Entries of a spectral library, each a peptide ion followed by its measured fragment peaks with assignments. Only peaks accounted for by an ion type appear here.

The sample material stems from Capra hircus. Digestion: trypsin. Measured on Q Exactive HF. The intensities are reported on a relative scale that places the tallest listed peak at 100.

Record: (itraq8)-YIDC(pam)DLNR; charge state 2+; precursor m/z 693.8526
112.087|12 (immonium R-17), 136.076|22 (immonium Y), 158.092|15 (y1-17),
175.119|61 (y1), 229.120|7 (int ID), 272.135|23 (y2-17),
289.162|16 (y2), 290.079|26 (int DC(pam)), 385.222|12 (y3-17),
402.246|96 (y3), 403.163|10 (int IDC(pam)), 405.107|19 (int DC(pam)D),
468.272|51 (b1), 500.248|7 (y4-17), 517.277|11 (y4),
518.193|10 (int IDC(pam)D), 581.357|11 (b2), 691.319|100 (y5),
696.388|16 (b3), 806.339|30 (y6), 919.431|34 (y7),
985.461|21 (b5)
ID confidence: 90%

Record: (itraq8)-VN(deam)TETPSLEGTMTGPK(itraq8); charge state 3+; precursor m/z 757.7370
102.055|31 (immonium E), 104.053|26 (immonium M), 127.087|14 (int GP-28),
155.082|14 (int GP), 157.097|35 (int PS-28), 167.081|41 (int PS-18),
185.092|23 (int PS), 274.686|41 (y2^2+), 298.175|10 (int PSL),
303.196|11 (y3^2+), 305.210|37 (cleaved tag), 404.276|56 (b1),
427.213|14 (int PSLE), 451.314|60 (y1), 519.305|75 (b2),
548.367|71 (y2), 605.388|53 (y3), 620.350|23 (b3),
706.435|48 (y4), 731.389|12 (b4-18), 749.393|83 (b4),
822.447|18 (a5), 832.433|56 (b5-18), 837.480|17 (y5),
850.443|100 (b5), 1016.517|42 (b7-18), 1034.513|36 (b7)
ID confidence: 99%

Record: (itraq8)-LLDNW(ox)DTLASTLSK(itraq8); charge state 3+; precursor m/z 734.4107
305.208|30 (cleaved tag), 418.293|100 (b1), 451.312|57 (y1),
531.375|60 (b2), 538.344|96 (y2), 646.404|70 (b3),
651.434|44 (y3), 752.491|13 (y4), 760.447|88 (b4),
839.514|21 (y5), 910.556|15 (y6), 962.517|21 (b5),
1077.545|44 (b6), 1160.583|36 (b7-18), 1178.586|44 (b7)
ID confidence: 90%

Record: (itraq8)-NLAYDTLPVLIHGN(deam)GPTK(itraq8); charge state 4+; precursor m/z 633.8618
110.071|49 (immonium H), 136.076|97 (immonium Y), 169.134|38 (int PV-28),
195.088|10 (int HG), 197.129|57 (int PV), 199.072|7 (int DT-18),
217.081|5 (int DT), 251.152|11 (int IH), 279.099|14 (int YD),
305.210|10 (cleaved tag), 310.116|6 (int HGN(deam)), 310.213|70 (int LPV),
362.136|14 (int YDT-18), 364.234|6 (int LIH), 380.145|6 (int YDT),
391.257|5 (a1), 419.252|100 (b1), 423.299|9 (int LPVL),
451.313|28 (y1), 499.276|7 (y7-18^2+), 499.769|5 (y7-17^2+),
504.343|19 (a2), 508.277|36 (y7^2+), 532.336|82 (b2),
564.811|9 (y8^2+), 575.378|9 (a3), 603.373|77 (b3),
621.360|5 (y9^2+), 649.418|10 (y3), 706.438|41 (y4),
719.422|16 (y11^2+), 738.439|7 (a4), 766.440|16 (b4),
821.476|6 (y5), 878.492|35 (y6), 881.466|29 (b5),
964.508|20 (b6-18), 982.516|11 (b6), 1015.544|32 (y7),
1128.614|5 (y8)
ID confidence: 99%